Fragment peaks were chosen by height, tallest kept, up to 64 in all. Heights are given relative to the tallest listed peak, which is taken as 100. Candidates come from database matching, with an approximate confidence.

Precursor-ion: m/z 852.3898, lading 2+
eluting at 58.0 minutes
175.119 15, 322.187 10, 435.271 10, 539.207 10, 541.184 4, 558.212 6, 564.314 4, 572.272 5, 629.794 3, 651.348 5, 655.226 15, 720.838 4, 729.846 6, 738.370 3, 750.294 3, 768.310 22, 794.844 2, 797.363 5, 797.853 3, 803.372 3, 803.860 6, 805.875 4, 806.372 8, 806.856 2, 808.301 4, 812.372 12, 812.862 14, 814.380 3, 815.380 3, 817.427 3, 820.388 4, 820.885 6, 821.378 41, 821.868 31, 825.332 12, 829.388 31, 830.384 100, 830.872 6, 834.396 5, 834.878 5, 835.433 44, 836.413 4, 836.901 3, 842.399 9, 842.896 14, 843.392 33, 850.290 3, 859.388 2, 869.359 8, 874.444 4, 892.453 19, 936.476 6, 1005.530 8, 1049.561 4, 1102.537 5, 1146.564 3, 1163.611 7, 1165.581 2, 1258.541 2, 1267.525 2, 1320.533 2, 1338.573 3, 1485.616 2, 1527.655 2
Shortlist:
* SNSIDNLTPSSELFR and an aluminium ion in place of three protons (+23.958 Da), position not fixed by the fragments (0.90)
Protein match: Pre-mRNA-splicing factor cwf28 (cwf28, O43031)
Organism: Schizosaccharomyces pombe
Precursor neutral mass: 1702.765 Da
Matched peaks: 175.119 -> y1; 322.187 -> y2; 435.271 -> y3; 541.184 -> b5; 564.314 -> y4; 651.348 -> y5; 655.226 -> b6; 750.294 -> b7-H2O; 768.310 -> b7; 817.427 -> y7-H2O; 835.433 -> y7; 843.392 -> parent-H2O^2; 869.359 -> b8; 936.476 -> y8; 1049.561 -> y9; 1163.611 -> y10

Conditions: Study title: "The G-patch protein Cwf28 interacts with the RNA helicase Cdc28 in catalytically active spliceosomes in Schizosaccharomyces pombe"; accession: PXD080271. Organism: Schizosaccharomyces pombe. The digest was prepared with trypsin. Acquisition details: instrument LTQ Orbitrap Elite, fragmentation HCD.